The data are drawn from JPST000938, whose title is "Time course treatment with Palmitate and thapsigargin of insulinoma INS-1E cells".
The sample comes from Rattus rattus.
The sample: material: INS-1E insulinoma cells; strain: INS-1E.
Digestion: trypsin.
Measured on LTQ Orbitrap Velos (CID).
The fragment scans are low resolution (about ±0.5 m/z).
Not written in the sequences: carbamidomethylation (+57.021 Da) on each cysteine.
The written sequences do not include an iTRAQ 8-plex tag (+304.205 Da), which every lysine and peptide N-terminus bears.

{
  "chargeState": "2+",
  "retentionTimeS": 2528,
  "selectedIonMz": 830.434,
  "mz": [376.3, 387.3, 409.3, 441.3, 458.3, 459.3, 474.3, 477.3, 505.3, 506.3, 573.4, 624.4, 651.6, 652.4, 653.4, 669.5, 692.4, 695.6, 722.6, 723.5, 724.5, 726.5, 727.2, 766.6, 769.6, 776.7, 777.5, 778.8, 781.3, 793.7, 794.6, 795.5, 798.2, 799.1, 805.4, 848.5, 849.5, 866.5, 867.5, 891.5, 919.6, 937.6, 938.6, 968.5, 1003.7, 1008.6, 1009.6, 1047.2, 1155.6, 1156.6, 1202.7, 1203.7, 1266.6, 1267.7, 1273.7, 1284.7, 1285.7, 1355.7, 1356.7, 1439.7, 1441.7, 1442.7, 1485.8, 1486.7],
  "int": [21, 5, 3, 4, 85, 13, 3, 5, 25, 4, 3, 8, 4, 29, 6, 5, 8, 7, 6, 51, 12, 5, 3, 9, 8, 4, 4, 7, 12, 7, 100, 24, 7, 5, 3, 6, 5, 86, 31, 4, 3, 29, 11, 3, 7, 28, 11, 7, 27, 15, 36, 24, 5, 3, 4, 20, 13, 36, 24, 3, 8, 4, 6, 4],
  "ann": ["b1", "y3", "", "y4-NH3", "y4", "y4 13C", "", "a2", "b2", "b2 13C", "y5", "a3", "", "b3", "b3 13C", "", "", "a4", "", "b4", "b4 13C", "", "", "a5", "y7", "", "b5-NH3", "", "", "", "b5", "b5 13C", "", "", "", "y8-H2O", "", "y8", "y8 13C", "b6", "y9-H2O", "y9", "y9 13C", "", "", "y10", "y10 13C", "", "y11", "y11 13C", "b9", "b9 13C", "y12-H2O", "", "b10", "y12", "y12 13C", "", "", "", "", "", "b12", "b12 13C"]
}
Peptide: AEFAAPPVDAPDR
ID confidence: almost certain, 99%
Alternatives: none close
PTMs: only the fixed ones
Chemical formula: C67[13C]7H114N19[15N]O23
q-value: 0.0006
Residues whose order the peaks leave open: P7-V8, P11-D12